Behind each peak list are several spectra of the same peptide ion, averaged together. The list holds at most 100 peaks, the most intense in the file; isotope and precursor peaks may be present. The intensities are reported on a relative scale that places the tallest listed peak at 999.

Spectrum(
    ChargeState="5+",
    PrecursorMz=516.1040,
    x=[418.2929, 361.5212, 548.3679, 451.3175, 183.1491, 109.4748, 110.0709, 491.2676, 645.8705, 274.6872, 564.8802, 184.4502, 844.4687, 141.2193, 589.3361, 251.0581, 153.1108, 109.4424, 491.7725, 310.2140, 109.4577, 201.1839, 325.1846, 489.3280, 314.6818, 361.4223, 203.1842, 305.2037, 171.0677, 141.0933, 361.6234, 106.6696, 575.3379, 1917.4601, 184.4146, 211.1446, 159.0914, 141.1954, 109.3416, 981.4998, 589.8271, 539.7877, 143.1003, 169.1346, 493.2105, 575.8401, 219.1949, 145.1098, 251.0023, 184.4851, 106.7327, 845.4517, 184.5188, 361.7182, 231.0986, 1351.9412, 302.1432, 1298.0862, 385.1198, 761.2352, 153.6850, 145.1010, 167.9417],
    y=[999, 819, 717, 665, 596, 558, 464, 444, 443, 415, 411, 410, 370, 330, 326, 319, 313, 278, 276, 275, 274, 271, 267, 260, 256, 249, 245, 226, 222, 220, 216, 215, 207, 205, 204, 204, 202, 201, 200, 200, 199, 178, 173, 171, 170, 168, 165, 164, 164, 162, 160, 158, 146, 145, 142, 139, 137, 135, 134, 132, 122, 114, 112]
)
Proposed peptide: [iTRAQ8plex]-IAPEEHPVLLTEAPLNPK[iTRAQ8plex] (almost certain)
PTMs: an iTRAQ 8-plex tag on the N-terminus and an iTRAQ 8-plex tag on K18
Chemical formula: C104[13C]14H194N28[15N]2O33
Theoretical neutral mass: 2575.4835 Da
Share of listed intensity explained: 35%
Backbone bonds with an ion: 9 of 17
Order not fixed by the main ion series: P3-E5, L10-N16
Identified fragments: immonium H (110.0709); y2^2 (274.6872); internal PVL (310.2140); internal PLN (325.1846); b1 (418.2929); y1 (451.3175); b2 (489.3280); b6^2 (491.2676); b6^2 iso1 (491.7725); b7^2 (539.7877); y2 (548.3679); b8^2 (589.3361); b9^2 (645.8705); b5 (844.4687)

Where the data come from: Material from Arabidopsis thaliana was analysed. Fragmented using HCD.